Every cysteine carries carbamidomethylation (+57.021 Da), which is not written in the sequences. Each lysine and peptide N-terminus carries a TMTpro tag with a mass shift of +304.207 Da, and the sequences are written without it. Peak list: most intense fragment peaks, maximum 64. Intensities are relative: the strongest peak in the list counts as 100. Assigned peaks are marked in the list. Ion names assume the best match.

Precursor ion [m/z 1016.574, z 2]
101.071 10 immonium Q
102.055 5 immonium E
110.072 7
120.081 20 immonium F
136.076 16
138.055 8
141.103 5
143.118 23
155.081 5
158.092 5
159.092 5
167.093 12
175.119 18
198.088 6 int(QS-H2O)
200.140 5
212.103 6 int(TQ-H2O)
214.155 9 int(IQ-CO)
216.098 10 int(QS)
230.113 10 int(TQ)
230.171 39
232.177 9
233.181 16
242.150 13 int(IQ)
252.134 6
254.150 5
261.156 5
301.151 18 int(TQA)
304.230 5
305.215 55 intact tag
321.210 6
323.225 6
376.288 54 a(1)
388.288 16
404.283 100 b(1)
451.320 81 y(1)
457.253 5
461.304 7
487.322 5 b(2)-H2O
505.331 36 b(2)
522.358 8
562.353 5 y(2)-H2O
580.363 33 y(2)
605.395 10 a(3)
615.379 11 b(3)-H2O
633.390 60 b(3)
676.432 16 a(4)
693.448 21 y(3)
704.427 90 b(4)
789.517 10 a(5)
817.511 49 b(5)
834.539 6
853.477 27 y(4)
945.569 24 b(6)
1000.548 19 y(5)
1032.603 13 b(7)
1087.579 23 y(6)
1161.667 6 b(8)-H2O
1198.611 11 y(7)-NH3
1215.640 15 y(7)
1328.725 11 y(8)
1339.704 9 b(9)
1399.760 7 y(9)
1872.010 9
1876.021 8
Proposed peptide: VTQAIQSFCLEK (confidence 99%)
PTMs: only the fixed ones; Calculated monoisotopic mass: 2031.1320 Da; Explained intensity: 77%; Protein: Double-strand break repair protein MRE11 (MRE11, P49959); Species: Homo sapiens; Residues whose order the peaks leave open: none

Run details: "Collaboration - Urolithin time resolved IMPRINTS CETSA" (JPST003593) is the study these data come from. Species: Homo sapiens. Conditions of this sample: strain: HEK293; material: cells; fraction: 18. Digestion was done with trypsin. Instrument: Q Exactive, HCD.